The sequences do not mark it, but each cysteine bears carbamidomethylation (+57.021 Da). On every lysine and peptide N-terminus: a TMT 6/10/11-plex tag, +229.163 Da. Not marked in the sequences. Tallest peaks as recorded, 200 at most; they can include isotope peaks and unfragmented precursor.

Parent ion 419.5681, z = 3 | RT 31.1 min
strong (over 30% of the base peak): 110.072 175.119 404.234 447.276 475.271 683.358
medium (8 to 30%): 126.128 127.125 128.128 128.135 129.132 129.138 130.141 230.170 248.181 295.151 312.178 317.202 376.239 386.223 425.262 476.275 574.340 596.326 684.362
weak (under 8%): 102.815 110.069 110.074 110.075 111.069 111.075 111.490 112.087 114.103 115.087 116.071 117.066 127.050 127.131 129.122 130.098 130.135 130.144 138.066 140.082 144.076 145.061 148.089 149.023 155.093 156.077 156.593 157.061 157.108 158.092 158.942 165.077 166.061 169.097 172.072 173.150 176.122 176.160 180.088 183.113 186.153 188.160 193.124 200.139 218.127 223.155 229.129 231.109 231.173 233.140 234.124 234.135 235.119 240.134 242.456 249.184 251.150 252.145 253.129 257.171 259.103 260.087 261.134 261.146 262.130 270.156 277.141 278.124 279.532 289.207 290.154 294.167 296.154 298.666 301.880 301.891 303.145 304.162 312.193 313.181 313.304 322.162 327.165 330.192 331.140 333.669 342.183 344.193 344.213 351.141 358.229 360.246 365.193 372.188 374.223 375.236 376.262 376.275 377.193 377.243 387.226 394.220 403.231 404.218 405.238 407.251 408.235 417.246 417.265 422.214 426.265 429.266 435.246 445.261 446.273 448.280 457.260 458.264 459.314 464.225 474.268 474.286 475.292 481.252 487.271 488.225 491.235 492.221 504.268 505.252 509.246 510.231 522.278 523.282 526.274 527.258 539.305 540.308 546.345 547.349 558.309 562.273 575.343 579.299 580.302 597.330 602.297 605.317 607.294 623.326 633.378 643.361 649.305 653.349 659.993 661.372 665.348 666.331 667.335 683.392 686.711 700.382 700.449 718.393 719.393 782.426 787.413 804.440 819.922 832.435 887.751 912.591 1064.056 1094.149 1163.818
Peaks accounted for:
  175.119 y1
  312.178 y2
  156.593 y2²⁺
  425.262 y3
  539.305 y4
  270.156 y4²⁺
  596.326 y5
  298.666 y5²⁺
  683.358 y6
  342.183 y6²⁺
  782.426 y7
  317.202 b1
  404.234 b2
  475.271 b3
  574.340 b4
  661.372 b5
  718.393 b6
  832.435 b7
  157.108 y1-H2O
  158.092 y1-NH3
  294.167 y2-H2O
  295.151 y2-NH3
  407.251 y3-H2O
  408.235 y3-NH3
  522.278 y4-NH3
  579.299 y5-NH3
  290.154 y5-NH3²⁺
  665.348 y6-H2O
  666.331 y6-NH3
  333.669 y6-NH3²⁺
  386.223 b2-H2O
  457.260 b3-H2O
  643.361 b5-H2O
  700.382 b6-H2O
  289.207 a1
  376.239 a2
  447.276 a3
  546.345 a4
  633.378 a5
  804.440 a7
  117.066 int. SG-CO
  127.050 int. SG-H2O
  144.076 int. GN-CO
  145.061 int. SG
  172.072 int. GN
  223.155 int. LH-CO
  251.150 int. LH
  259.103 int. SGN
  365.193 int. NLH
  372.188 int. SGNL
  422.214 int. GNLH
  110.072 Imm-H
  112.087 Imm-R-NH3
  230.170 cleaved tag
  126.128 reporter ion
  127.125 reporter ion
  127.131 reporter ion
  128.128 reporter ion
  128.135 reporter ion
  129.132 reporter ion
  129.138 reporter ion
  130.135 reporter ion
  130.141 reporter ion
  130.144 reporter ion
  176.122 y1 isotope
  231.173 cleaved tag isotope
  296.154 y2-NH3 isotope
  313.181 y2 isotope
  387.226 b2-H2O isotope
  405.238 b2 isotope
  426.265 y3 isotope
  448.280 a3 isotope
  458.264 b3-H2O isotope
  476.275 b3 isotope
  523.282 y4-NH3 isotope
  540.308 y4 isotope
  547.349 a4 isotope
  575.343 b4 isotope
  580.302 y5-NH3 isotope
  597.330 y5 isotope
  667.335 y6-NH3 isotope
  684.362 y6 isotope
  719.393 b6 isotope
Putative peptide: SSAVSGNLHR
Confidence in the match: 0.99
Elemental formula: C49[13C]4H90N17[15N]O17; Calculated monoisotopic mass: 1255.6836 Da; Error: -0.9 ppm; Bonds covered: 9 of 9; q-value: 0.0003; Observed mass: 1255.682 Da; Order not fixed by the main ion series: none

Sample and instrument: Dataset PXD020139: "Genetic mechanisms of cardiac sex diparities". Species: Mus musculus. Experimental condition: material: heart; mixed conditions: sexes and strains or genotypes in one TMT set; fraction: 3. Peptides were generated by digestion with trypsin. MS2 spectra: HCD, acquired on Q Exactive HF.